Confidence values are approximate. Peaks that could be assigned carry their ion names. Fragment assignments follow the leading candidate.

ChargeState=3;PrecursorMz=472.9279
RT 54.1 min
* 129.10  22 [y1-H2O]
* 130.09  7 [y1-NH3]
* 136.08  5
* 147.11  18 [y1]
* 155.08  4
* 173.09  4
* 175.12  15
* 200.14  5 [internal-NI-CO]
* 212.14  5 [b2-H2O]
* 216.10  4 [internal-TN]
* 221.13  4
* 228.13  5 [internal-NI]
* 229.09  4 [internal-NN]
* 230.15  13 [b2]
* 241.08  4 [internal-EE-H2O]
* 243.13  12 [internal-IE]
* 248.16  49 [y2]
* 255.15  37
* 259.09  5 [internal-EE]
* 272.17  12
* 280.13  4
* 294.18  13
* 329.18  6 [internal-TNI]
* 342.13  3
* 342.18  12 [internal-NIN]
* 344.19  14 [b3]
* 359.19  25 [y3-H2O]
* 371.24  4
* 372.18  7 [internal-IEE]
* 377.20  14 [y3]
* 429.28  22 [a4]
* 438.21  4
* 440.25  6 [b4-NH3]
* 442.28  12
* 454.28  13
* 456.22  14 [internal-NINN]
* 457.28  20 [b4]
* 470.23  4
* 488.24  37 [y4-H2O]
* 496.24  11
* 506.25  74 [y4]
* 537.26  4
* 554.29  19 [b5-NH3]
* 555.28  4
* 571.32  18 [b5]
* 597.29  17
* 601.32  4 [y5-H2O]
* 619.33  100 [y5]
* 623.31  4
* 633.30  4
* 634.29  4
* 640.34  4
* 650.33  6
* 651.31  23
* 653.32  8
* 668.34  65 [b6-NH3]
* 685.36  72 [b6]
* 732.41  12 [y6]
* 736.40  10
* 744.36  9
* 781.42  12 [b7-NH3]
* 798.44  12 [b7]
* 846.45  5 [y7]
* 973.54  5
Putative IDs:
1. KTNINNLIEETK: near certain, 99%
PTMs: none; Calculated monoisotopic mass: 1415.7620 Da; Precursor error: -0.1 ppm; Share of listed intensity explained: 74%; Backbone bonds with an ion: 10 of 11; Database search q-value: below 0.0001; Neutral mass: 1415.762 Da; Order taken from the database: K1-T2

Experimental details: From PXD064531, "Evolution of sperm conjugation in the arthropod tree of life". Recorded for this sample: organism: Cuerna striata; material: spermatostyles (pooled from several males); extract: SDS-PAGE gel slice, in-gel tryptic digest; fraction: gel slice 4. Proteins were digested with trypsin. Acquisition instrument: Orbitrap Fusion Lumos.